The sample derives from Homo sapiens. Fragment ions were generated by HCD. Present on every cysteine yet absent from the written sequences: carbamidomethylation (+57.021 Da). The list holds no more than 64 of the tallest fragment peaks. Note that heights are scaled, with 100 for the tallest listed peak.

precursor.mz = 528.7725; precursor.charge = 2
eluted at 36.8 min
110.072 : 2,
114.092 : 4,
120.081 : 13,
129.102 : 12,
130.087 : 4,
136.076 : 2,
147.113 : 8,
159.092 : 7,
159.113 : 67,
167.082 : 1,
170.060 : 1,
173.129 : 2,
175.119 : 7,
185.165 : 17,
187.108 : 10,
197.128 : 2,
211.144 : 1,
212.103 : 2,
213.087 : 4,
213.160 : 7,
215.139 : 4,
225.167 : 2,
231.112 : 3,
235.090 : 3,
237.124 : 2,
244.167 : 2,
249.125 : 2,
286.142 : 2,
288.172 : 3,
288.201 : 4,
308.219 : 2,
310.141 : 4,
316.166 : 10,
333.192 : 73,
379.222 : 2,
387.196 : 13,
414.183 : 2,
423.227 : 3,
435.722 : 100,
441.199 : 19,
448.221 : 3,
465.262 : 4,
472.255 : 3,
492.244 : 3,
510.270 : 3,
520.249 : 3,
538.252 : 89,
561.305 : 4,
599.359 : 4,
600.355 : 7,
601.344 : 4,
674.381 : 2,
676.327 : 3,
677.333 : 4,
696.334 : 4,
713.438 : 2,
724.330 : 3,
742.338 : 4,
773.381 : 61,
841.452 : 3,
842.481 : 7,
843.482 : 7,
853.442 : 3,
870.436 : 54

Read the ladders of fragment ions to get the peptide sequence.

For the precursor at m/z 528.7725 in charge state 2+, the neutral mass is 1055.530 Da.

In the y series, reading runs from the C-terminus and begins at water plus a proton (19.018):
y1 147.113: +128.095 = K
y2 333.192: +186.079 = W
y3 448.221: +115.029 = D
y4 561.305: +113.084 = L/I
y5 676.327: +115.022 = D
y6 773.381: +97.054 = P
y7 870.436: +97.055 = P
MH+ exceeds the last y ion by 186.10, corresponding to a gap consistent with S + V

Combined: <186.10>PPDLDWK. These steps give only the mass of each gap. Mass does not tell L from I, so L stands for either.

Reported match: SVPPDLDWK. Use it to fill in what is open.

186.10 Da is SV, whose residues add up to 186.100.
Calculated mass 1055.529 Da; observed 1055.530 Da.

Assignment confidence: 99%
Labelled peaks: 147.113 (y1) | 333.192 (y2) | 448.221 (y3) | 561.305 (y4) | 676.327 (y5) | 773.381 (y6) | 387.196 (y6++) | 870.436 (y7) | 435.722 (y7++) | 187.108 (b2) | 129.102 (y1-H2O) | 130.087 (y1-NH3) | 316.166 (y2-NH3) | 159.113 (a2) | 197.128 (internal VP) | 213.087 (internal PD) | 310.141 (internal PPD) | 423.227 (internal PPDL) | 441.199 (internal PDLD) | 538.252 (internal PPDLD) | 724.330 (internal PPDLDW) | 159.092 (Imm-W)